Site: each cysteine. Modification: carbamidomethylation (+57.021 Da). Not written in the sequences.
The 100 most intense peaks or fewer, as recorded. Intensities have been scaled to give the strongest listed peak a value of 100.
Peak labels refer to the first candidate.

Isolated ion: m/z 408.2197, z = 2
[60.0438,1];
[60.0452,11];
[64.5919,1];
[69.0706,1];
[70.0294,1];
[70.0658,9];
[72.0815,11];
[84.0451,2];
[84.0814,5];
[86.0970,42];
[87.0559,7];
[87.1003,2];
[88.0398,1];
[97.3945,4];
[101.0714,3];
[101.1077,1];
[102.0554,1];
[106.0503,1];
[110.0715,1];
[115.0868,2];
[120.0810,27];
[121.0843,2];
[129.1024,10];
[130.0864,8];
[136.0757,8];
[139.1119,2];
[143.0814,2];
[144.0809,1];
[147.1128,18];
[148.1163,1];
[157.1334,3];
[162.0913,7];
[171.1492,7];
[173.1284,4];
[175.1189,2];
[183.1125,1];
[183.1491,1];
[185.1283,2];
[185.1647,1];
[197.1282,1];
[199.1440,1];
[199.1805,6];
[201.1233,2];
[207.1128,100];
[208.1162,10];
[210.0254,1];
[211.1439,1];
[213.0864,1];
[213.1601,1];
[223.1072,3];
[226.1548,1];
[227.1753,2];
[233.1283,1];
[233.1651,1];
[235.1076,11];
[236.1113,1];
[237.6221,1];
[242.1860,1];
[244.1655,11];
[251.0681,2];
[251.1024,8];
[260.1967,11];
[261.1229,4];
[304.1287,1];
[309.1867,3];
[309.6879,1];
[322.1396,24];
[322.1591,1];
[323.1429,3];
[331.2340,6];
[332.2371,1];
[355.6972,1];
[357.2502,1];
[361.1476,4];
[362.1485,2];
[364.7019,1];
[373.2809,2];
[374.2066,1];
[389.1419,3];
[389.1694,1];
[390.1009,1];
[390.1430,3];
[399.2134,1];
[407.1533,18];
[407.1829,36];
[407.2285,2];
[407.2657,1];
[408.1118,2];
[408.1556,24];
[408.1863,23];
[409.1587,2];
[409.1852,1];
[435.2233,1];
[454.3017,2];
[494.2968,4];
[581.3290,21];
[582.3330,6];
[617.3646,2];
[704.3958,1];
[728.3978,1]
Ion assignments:
mz,ion
147.11,y1 +K
260.20,y2 +I
331.23,y3 +A
494.30,y4 +Y
581.33,y5 +S
728.40,y6 +F
364.70,y6^2
235.11,b2 +SF
322.14,b3 +S
129.10,y1-H2O
130.09,y1-NH3
242.19,y2-H2O
355.70,y6-H2O^2
304.13,b3-H2O
60.05,a1
207.11,a2
399.21,precursor-H2O^2
157.13,int AI-CO
185.13,int AI
223.11,int SY-CO
251.10,int SY
435.22,int SYAI
60.04,imm. S
84.08,imm. K-NH3
86.10,imm. L/I
101.11,imm. K
120.08,imm. F
136.08,imm. Y
87.10,imm. L/I isotope
121.08,imm. F isotope
148.12,y1 isotope
208.12,a2 isotope
236.11,b2 isotope
323.14,b3 isotope
332.24,y3 isotope
582.33,y5 isotope
Putative peptide: SFSYAIK (prob. 99%)
Elemental formula: C39H58N8O11
Monoisotopic mass: 814.4225 Da
Share of listed intensity explained: 59%
Measured neutral mass: 814.425 Da

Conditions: Derived from Porites lobata. Recorded for this sample: material: coral fragment; extract: host S9 post-mitochondrial protein fraction, tryptic digest. Protein digestion was performed with trypsin. The spectra come from Q Exactive, and fragmentation was by HCD.